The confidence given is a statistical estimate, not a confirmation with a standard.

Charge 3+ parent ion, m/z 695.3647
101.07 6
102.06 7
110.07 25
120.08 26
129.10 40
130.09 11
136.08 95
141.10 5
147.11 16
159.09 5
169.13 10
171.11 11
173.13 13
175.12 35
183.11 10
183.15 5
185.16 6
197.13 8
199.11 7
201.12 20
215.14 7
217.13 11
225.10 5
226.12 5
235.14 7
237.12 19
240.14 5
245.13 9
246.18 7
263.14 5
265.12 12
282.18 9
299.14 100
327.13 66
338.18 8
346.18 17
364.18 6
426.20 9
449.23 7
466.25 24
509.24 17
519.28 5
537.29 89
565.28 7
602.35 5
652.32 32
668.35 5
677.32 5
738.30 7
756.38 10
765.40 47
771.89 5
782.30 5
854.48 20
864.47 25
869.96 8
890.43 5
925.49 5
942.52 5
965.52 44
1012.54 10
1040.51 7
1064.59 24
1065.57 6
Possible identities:
1) FPTPVSHSDDLTGKLNEVK | 0.90
Modified residues: none
Calculated monoisotopic mass: 2083.0586 Da
Precursor mass error: +6.6 ppm
Matched intensity: 17%
Bond coverage: 6 of 18
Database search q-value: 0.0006
From protein: Large ribosomal subunit protein uL1 (crp-74, Q7RZS0)
Residues: 134-152
Taxon: Neurospora crassa
Assigned peaks:
101.07 6 n/a
102.06 7 imm(E)
110.07 25 imm(H)
120.08 26 imm(F)
129.10 40 y1-H2O
130.09 11 y1-NH3
136.08 95 n/a
141.10 5 n/a
147.11 16 y1
159.09 5 n/a
169.13 10 n/a
171.11 11 n/a
173.13 13 n/a
175.12 35 n/a
183.11 10 n/a
183.15 5 n/a
185.16 6 n/a
197.13 8 n/a
199.11 7 n/a
201.12 20 n/a
215.14 7 n/a
217.13 11 a2
225.10 5 n/a
226.12 5 n/a
235.14 7 n/a
237.12 19 n/a
240.14 5 n/a
245.13 9 b2
246.18 7 y2
263.14 5 n/a
265.12 12 n/a
282.18 9 n/a
299.14 100 n/a
327.13 66 n/a
338.18 8 n/a
346.18 17 b3
364.18 6 n/a
426.20 9 n/a
449.23 7 n/a
466.25 24 n/a
509.24 17 n/a
519.28 5 n/a
537.29 89 n/a
565.28 7 n/a
602.35 5 y5
652.32 32 n/a
668.35 5 n/a
677.32 5 n/a
738.30 7 n/a
756.38 10 n/a
765.40 47 n/a
771.89 5 y14^2+
782.30 5 n/a
854.48 20 n/a
864.47 25 n/a
869.96 8 y16^2+
890.43 5 n/a
925.49 5 n/a
942.52 5 n/a
965.52 44 n/a
1012.54 10 n/a
1040.51 7 n/a
1064.59 24 n/a
1065.57 6 n/a

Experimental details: This sample is of Neurospora crassa origin. Sample details: strain: FGSC 2489; genotype: wild type; medium: Vogel's salts, pre-grown on 2% sucrose; treatment: D-galacturonic acid + L-rhamnose; dose: 1 mM each; time: 2 minute. Cleavage enzyme: trypsin. MS/MS acquired on Q Exactive.